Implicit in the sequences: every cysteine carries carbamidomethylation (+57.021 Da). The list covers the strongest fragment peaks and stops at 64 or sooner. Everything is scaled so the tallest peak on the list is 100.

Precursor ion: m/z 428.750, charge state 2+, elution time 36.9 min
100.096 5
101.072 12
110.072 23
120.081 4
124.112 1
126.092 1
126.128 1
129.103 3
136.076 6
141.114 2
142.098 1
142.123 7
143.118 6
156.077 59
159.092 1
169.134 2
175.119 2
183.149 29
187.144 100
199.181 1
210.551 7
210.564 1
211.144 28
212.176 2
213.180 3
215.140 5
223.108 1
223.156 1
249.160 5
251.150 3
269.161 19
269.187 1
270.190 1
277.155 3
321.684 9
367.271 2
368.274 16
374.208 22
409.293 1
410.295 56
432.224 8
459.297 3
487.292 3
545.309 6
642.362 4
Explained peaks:
- H immonium, 110.072
- Y immonium, 136.076
- y1+, 156.077
- int(IP-CO), 183.149
- a2+, 187.144
- int(IP), 211.144
- b2+, 215.140
- int(LY-CO), 249.160
- y2-H2O+, 251.150
- y2+, 269.161
- int(LY), 277.155
- y5++, 321.684
- int(PLY), 374.208
- y3+, 432.224
- int(IPLY), 487.292
- y4+, 545.309
- y5+, 642.362
Interpretation: TIPLYLH
Estimated confidence: 0.98
Mods: none | Calculated monoisotopic mass: 855.4854 Da | Matched intensity: 69% | Bond coverage: 5 of 6 | Termini: one end was not made by the enzyme | Residues the ladder does not order: T1-I2

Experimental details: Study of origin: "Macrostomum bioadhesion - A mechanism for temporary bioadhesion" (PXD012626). Sample organism: Macrostomum lignano. Sample details: strain: DV1. Digestion of the proteins employed trypsin. The measurements used Q Exactive as the mass spectrometer and HCD for fragmentation.